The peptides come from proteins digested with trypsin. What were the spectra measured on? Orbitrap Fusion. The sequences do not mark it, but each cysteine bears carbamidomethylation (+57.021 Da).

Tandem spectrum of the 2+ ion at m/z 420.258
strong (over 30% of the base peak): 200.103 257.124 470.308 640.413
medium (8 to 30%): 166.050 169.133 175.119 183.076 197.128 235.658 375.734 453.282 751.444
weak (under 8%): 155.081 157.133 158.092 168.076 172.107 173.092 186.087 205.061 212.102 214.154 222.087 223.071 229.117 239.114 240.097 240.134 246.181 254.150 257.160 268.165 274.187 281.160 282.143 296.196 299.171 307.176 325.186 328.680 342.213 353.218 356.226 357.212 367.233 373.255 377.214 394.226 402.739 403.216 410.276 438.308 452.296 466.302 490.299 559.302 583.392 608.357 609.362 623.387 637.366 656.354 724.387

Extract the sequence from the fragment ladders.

Charge 2+ and m/z 420.258 put the neutral mass of the precursor at 838.501 Da.

We read the y series from the C-terminus, starting from water plus a proton (19.018):
y1 175.119: +156.101 = R
y2 274.187: +99.068 = V
y3 373.255: +99.068 = V
y4 470.308: +97.053 = P
y5 583.392: +113.084 = L/I
y6 640.413: +57.021 = G
Last y ion to whole peptide (MH+): 199.10 = possibly A + Q

For the b series, read from the N-terminus and start from a proton (1.007):
b2 200.103: +199.096 = possibly A + Q
b3 257.124: +57.021 = G

The steps fix [199.096 Da]GLPVVR, where a mass stands for residues that they leave open. L = Leu or Ile.

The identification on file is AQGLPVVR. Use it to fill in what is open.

199.096 = AQ (calculated 199.096)
The peptide's calculated mass is 838.502 Da.

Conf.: 0.99
Annotated peaks: [(158.092, "y1-17"), (169.133, "int. PV-28"), (172.107, "a2"), (175.119, "y1"), (183.076, "b2-17"), (186.087, "int. QG"), (197.128, "int. PV"), (200.103, "b2"), (235.658, "y4^2"), (239.114, "b3-18"), (240.097, "b3-17"), (257.124, "b3"), (257.160, "y2-17"), (268.165, "int. GLP"), (274.187, "y2"), (296.196, "int. PVV"), (299.171, "int. QGL"), (356.226, "y3-17"), (367.233, "int. GLPV"), (373.255, "y3"), (452.296, "y4-18"), (453.282, "y4-17"), (470.308, "y4"), (583.392, "y5"), (623.387, "y6-17"), (640.413, "y6"), (751.444, "y7-17")]